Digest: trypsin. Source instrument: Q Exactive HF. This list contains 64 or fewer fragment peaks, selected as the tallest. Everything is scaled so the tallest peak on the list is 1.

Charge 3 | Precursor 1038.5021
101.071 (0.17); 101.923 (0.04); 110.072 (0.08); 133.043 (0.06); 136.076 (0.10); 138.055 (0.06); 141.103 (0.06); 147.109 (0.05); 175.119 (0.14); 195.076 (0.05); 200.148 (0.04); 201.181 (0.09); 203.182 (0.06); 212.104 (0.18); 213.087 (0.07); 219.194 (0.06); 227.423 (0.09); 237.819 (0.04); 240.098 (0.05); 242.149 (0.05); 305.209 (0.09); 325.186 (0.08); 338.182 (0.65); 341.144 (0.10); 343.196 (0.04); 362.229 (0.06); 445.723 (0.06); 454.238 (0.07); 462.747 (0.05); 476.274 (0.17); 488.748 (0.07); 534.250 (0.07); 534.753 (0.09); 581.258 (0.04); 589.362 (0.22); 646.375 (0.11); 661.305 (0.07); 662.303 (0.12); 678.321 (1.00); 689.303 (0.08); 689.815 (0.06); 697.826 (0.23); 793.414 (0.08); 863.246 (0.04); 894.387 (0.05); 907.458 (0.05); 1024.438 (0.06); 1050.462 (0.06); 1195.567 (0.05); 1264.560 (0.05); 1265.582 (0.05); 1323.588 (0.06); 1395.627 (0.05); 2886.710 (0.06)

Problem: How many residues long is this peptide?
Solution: Length: 25 residues.

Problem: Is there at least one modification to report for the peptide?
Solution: Yes, the following: an iTRAQ 8-plex tag on the N-terminus, oxidation on M5 and carbamidomethylation on C7.

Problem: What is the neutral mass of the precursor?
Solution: 3112.484 Da. Working: subtract the proton mass 1.00728 from the m/z, then multiply by 3.

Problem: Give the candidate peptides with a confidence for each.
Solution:
* [iTRAQ8plex]-GNLGM[Oxidation]NC[Carbamidomethyl]QQALQTLIQETDPGADYR [very strong]

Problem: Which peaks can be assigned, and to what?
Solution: imm. Q (101.07) | imm. C(cam) (133.04) | imm. Y (136.08) | y1 (175.12) | internal DP (213.09) | internal LQ (242.15) | cleaved tag (305.21) | internal LQT-H2O (325.19) | y2 (338.18) | internal DPGA (341.14) | internal LQT (343.20) | b1 (362.23) | b2 (476.27) | y5 (581.26) | b3 (589.36) | b4 (646.38) | y6-NH3 (661.31) | y6 (678.32) | b5 (793.41) | y8 (894.39) | b6 (907.46) | b7-NH3 (1050.46) | b8 (1195.57) | y11 (1264.56) | b9 (1323.59)

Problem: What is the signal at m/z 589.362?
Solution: That peak, m/z 589.362, is b3: the first 3 residues (GNL), charge 1+.